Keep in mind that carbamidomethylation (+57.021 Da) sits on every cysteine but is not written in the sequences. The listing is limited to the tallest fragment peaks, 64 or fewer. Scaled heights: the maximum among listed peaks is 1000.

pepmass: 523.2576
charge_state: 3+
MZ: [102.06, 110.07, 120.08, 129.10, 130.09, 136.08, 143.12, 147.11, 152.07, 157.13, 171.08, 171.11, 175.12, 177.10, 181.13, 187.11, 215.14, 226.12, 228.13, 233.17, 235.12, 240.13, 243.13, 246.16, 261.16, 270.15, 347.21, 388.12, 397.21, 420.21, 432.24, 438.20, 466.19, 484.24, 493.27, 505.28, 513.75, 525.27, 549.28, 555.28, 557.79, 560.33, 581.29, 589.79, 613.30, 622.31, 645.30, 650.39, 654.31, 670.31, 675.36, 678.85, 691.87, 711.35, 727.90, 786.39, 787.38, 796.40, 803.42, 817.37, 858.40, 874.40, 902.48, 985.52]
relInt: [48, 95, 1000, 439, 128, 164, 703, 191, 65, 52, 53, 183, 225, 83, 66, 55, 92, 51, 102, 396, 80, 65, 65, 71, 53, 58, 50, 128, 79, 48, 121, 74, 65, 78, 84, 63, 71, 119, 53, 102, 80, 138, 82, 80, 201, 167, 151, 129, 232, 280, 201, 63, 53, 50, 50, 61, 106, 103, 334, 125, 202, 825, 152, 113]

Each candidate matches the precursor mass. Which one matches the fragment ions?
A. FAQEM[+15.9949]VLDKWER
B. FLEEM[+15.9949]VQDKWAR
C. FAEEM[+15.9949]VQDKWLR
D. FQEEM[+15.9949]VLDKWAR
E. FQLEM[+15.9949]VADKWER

Answer B: FLEEM[+15.9949]VQDKWAR.

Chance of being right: 0.99
Annotation:
120.08  Imm-F
233.17  a(2)
803.42  y(6)
654.31  y(10)²⁺
175.12  y(1)
675.36  y(5)
622.31  y(10)-CH4SO²⁺
902.48  y(7)
645.30  y(10)-H2O²⁺
560.33  y(4)
432.24  y(3)
525.27  y(8)²⁺
985.52  y(8)-CH4SO
493.27  y(8)-CH4SO²⁺
557.79  y(9)-CH4SO²⁺
589.79  y(9)²⁺
246.16  y(2)
786.39  y(6)-NH3
261.16  b(2)
102.06  Imm-E